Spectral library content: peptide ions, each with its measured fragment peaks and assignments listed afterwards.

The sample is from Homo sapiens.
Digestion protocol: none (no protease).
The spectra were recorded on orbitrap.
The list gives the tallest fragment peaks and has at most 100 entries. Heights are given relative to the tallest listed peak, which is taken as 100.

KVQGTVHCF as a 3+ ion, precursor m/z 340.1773
72.082	85	V immonium
74.061	25	T immonium
76.023	7	?
84.045	32	Q-NH3 immonium
84.082	87	K-NH3 immonium
86.074	3	?
86.097	45	?
101.072	12	Q immonium
101.910	4	?
102.056	8	?
110.072	71	H immonium
118.086	2	?
120.081	63	F immonium
122.081	2	?
129.103	56	?
131.082	6	?
132.102	10	?
143.118	39	?
159.092	10	?
164.621	6	?
166.062	9	?
166.086	16	y1
171.114	3	?
178.618	4	b3++
181.933	10	?
183.150	10	?
183.913	3	?
188.071	21	?
204.008	3	?
205.098	10	?
207.949	3	?
209.139	3	?
210.161	3	b2-H2O
211.144	8	b2-NH3
216.898	9	?
217.623	5	?
220.109	7	?
226.138	9	?
228.136	3	?
228.170	11	b2
234.650	4	?
237.135	33	?
241.076	14	?
243.970	9	?
245.197	6	?
248.035	4	?
259.086	3	?
259.123	8	?
259.911	40	?
261.889	6	?
261.981	6	?
269.097	4	y2
285.928	3	?
295.660	3	?
303.936	8	?
304.023	4	?
307.486	8	?
318.189	3	?
321.947	15	?
322.173	6	?
328.496	5	?
338.181	3	TVH internal
345.196	2	?
347.187	3	?
349.198	5	?
349.686	4	?
358.198	7	?
359.029	3	?
377.193	3	?
378.725	8	?
393.231	7	?
396.224	5	b4-NH3
406.156	32	y3
413.252	3	b4
418.707	3	b8-NH3++
429.750	3	?
473.244	3	?
505.221	14	y4
550.337	6	?
555.281	3	?
578.335	12	?
595.353	4	b6-H2O
598.320	4	?
626.319	4	?
645.281	3	y6-H2O
657.417	3	?
661.354	48	?
728.447	6	?
742.409	12	?
756.316	5	?
760.425	41	?
829.420	7	?
830.405	8	?
840.476	5	?
847.434	100	?
857.500	21	?
885.494	8	?
928.499	7	?
946.501	87	?
975.533	6	?
P(correct): 99%

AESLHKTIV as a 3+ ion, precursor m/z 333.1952
70.066	8	?
72.082	57	V immonium
84.045	9	E-H2O immonium
84.052	2	?
84.081	7	K-NH3 immonium
86.097	100	L/I immonium
89.060	2	?
98.985	5	?
102.056	30	E immonium
104.071	2	?
110.061	2	?
110.072	25	H immonium
118.087	41	y1
120.082	3	?
128.071	2	?
129.103	12	?
138.067	2	?
155.082	16	?
169.133	1	?
171.076	2	?
173.093	44	a2
173.129	31	SL-CO internal
176.989	2	?
187.145	8	TI-CO internal
189.087	4	ES-CO internal
199.072	6	ES-H2O internal
201.088	16	b2
201.123	6	SL internal
203.939	2	?
215.140	1	TI internal
216.878	3	?
217.082	6	ES internal
231.170	6	y2
248.151	3	?
251.150	2	LH internal
260.149	2	?
266.162	19	HK internal
271.944	3	?
273.658	2	?
276.186	5	?
276.644	8	?
284.167	2	?
289.954	5	?
295.834	6	?
305.162	4	?
308.664	3	?
315.228	4	?
321.671	2	?
325.685	2	?
338.181	8	SLH internal
339.681	9	?
340.708	5	?
342.140	3	?
348.204	2	?
355.732	6	y6++
360.213	9	?
367.208	4	HKT internal
376.247	2	?
394.720	6	?
396.224	6	?
405.229	5	?
409.249	2	?
421.217	6	?
426.750	2	?
431.761	5	?
443.249	15	?
449.215	8	?
452.297	19	?
460.314	12	y4
462.282	3	?
463.770	5	y8++
466.282	2	SLHK internal
467.224	2	ESLH internal
480.296	8	LHKT internal
545.304	2	?
549.320	3	?
552.278	2	?
567.325	9	?
577.308	10	?
579.361	3	y5-H2O
595.321	3	?
597.373	42	y5
609.315	2	?
634.331	2	?
642.334	2	?
652.416	29	?
660.347	15	?
662.398	3	?
678.356	17	?
680.404	3	?
696.370	4	?
745.436	20	?
763.448	71	?
772.404	12	?
773.422	2	?
781.457	10	?
791.435	5	?
797.490	27	y7
809.452	2	?
908.519	20	y8-H2O
P(correct): 99%

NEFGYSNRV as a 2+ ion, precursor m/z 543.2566
84.046	6	E-H2O immonium
84.082	15	?
85.066	1	?
86.097	19	?
87.056	12	a1
88.040	15	?
101.072	2	?
101.109	1	?
102.056	14	E immonium
110.072	12	?
118.087	2	y1
120.081	29	F immonium
129.066	2	?
129.103	18	?
132.102	4	?
134.061	1	?
136.076	25	Y immonium
157.061	3	?
171.077	5	?
171.114	1	?
173.092	1	?
173.129	5	?
175.087	1	?
181.061	5	?
185.056	6	?
189.087	2	?
192.065	1	?
193.097	1	GY-CO internal
198.089	4	?
199.072	15	?
199.182	1	?
205.097	2	FG internal
207.112	2	?
215.125	6	?
216.098	39	a2
217.082	2	?
217.389	5	?
221.092	1	GY internal
225.086	6	?
229.119	2	?
235.108	1	?
244.093	34	b2
249.123	1	?
257.161	1	y2-NH3
287.102	2	?
329.114	1	?
332.125	1	?
346.141	1	?
356.125	2	?
373.149	2	b3-H2O
374.134	3	b3-NH3
376.193	2	?
378.191	1	?
388.229	5	y3
391.161	12	b3
393.177	6	?
414.127	1	?
419.746	2	?
427.115	1	?
448.186	1	b4
451.158	21	?
458.235	1	y4-NH3
461.646	1	?
462.148	1	?
463.794	2	?
475.264	29	y4
477.789	4	?
478.279	1	?
486.783	4	?
491.227	2	?
493.648	1	?
525.243	1	?
534.250	2	parent-H2O++
534.742	1	parent-NH3++
535.300	1	?
539.252	1	?
578.259	2	?
596.283	10	?
614.265	1	?
618.326	2	?
638.329	18	y5
678.314	1	y6-NH3
695.348	95	y6
709.319	1	?
725.337	1	?
743.337	8	?
744.352	3	?
755.389	1	?
824.406	1	y7-H2O
825.392	4	y7-NH3
842.416	100	y7
855.500	19	?
957.572	2	?
981.442	24	?
P(correct): 99%

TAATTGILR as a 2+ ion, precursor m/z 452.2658
70.066	14	?
72.082	13	?
74.061	13	a1
84.045	5	?
84.082	5	?
86.097	36	L/I immonium
87.056	1	?
88.040	2	?
102.056	2	?
104.071	2	?
110.072	3	?
112.087	4	R-NH3 immonium
115.087	2	AA-CO internal
116.071	2	?
118.086	3	?
120.081	7	?
122.081	2	?
127.086	2	?
129.102	8	?
136.076	2	?
143.082	3	AA internal
143.118	7	GI-CO internal
145.097	47	a2
155.082	2	b2-H2O
157.134	4	?
158.092	2	y1-NH3
159.076	2	TG internal
159.113	2	?
161.092	2	?
171.077	2	?
171.113	4	GI internal
173.092	39	b2
173.128	3	?
175.120	13	y1
183.114	2	?
185.092	2	?
185.128	3	?
187.108	10	?
189.086	2	?
199.107	2	?
201.123	9	?
205.118	2	?
215.102	2	?
226.119	2	b3-H2O
234.145	2	?
244.129	6	b3
245.113	2	?
257.123	1	?
265.159	1	?
271.177	3	y2-NH3
284.161	4	?
288.203	1	y2
321.700	1	y6-H2O++
348.214	2	?
357.220	3	y7-H2O++
360.183	1	?
392.735	1	y8-H2O++
395.703	2	?
406.740	1	?
422.536	5	?
422.868	1	?
434.178	1	?
443.729	1	?
458.309	10	y4
474.223	1	?
529.311	4	?
530.312	12	?
559.357	14	y5
576.301	5	?
600.349	1	?
601.350	4	?
604.332	20	?
660.403	25	y6
689.383	3	?
702.333	1	?
713.430	5	y7-H2O
714.423	4	y7-NH3
731.443	55	y7
773.370	2	?
802.484	4	y8
903.486	100	?
P(correct): 99%

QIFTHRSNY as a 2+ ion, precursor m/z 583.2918
84.045	2	Q-NH3 immonium
84.082	5	?
86.097	2	L/I immonium
101.072	2	a1
110.072	3	H immonium
120.081	9	F immonium
129.066	2	?
129.103	6	?
136.076	3	Y immonium
169.134	1	?
173.129	3	?
182.081	2	y1
196.145	9	?
197.129	6	?
213.124	1	?
214.155	15	a2
221.128	1	?
224.140	5	b2-H2O
225.124	1	b2-NH3
242.150	4	b2
364.215	1	?
371.207	1	b3-H2O
372.192	1	b3-NH3
472.253	4	b4-H2O
483.753	1	b8-H2O++
484.736	4	?
539.259	5	y4
547.295	1	?
565.287	2	?
676.318	14	y5
693.372	4	?
710.395	2	?
761.367	3	?
766.406	2	b6-NH3
777.366	19	y6
808.391	1	?
855.479	1	?
906.422	2	y7-H2O
907.413	2	y7-NH3
912.519	1	?
923.438	3	?
924.436	41	y7
939.489	1	?
947.472	1	?
949.453	2	?
967.462	12	?
984.491	6	?
999.555	1	?
1001.550	15	?
1037.521	3	y8
1094.565	2	?
1103.538	3	?
1130.550	7	?
1147.559	32	?
1164.613	100	?
P(correct): 99%